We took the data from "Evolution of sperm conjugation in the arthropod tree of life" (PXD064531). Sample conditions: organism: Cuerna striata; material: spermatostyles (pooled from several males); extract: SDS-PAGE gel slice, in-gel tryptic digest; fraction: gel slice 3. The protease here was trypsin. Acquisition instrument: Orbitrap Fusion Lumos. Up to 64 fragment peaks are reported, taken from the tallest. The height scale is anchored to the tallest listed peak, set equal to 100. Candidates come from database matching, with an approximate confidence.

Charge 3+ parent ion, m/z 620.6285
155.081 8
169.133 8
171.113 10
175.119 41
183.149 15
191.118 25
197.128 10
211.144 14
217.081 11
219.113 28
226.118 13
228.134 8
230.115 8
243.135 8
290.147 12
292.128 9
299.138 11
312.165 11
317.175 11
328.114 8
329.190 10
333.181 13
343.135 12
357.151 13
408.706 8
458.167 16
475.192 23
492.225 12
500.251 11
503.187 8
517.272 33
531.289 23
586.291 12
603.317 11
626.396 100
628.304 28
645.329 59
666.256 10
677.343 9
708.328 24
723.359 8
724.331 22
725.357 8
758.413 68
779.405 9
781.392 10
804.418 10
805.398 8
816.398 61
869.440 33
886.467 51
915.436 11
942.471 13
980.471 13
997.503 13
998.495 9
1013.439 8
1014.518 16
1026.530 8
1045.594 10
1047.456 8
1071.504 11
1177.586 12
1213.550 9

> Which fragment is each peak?
175.119 y1; 290.147 y2; 517.272 y4; 645.329 y5; 758.413 y6; 886.467 y7; 1014.518 y8; 1177.586 y9; 357.151 b4; 500.251 y4-NH3; 628.304 y5-NH3; 869.440 y7-NH3; 997.503 y8-NH3; 503.187 b5-NH3; 666.256 b6-NH3

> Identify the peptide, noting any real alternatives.
1) NGNAYYYQQLQNLDR - 0.99

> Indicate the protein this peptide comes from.
Hemocyanin/hexamerin middle domain-containing protein (g.40483, A0A1B6FND4, Cuerna arida), residues 310 to 324.

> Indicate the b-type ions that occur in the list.
b4.

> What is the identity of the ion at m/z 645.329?
Assignment for m/z 645.329: y5, i.e. the last 5 residues (QNLDR), charge 1+.